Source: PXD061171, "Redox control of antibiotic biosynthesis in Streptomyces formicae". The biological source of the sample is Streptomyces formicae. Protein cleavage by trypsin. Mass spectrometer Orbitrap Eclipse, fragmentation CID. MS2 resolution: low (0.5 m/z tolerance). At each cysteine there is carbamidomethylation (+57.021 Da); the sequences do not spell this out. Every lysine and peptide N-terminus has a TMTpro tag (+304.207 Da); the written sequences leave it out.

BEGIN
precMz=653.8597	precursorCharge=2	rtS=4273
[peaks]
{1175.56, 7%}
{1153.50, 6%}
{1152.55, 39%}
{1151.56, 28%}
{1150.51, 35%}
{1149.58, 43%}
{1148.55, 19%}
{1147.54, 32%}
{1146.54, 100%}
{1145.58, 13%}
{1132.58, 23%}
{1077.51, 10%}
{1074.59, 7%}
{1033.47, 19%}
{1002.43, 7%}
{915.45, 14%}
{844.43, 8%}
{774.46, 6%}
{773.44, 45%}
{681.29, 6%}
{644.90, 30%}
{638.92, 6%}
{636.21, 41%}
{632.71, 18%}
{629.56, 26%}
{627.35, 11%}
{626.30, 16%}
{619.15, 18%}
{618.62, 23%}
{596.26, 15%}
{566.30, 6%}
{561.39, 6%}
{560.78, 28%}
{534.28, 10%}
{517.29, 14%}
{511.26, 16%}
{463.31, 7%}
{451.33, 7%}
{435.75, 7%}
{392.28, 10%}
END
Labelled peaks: y4 = 534.28; y5 = 681.29; y6 = 844.43; y7 = 915.45; b1 = 392.28; b2 = 463.31; b3 = 626.30; b4 = 773.44; b6 = 1033.47; b7 = 1132.58; y4-NH3 = 517.29; precursor-H2O²⁺ = 644.90; b4 M+1 = 774.46
Potential peptides: {"SAYFPYVR": 0.99}
PTMs: only the fixed ones | Chemical formula: C57[13C]7H92N12[15N]2O15 | Theoretical neutral mass: 1305.7042 Da | Share of listed intensity explained: 27% | Cleavages seen: 6 of 7 | Protein: Uncharacterized protein (KY5_0716, A0A291Q2N8)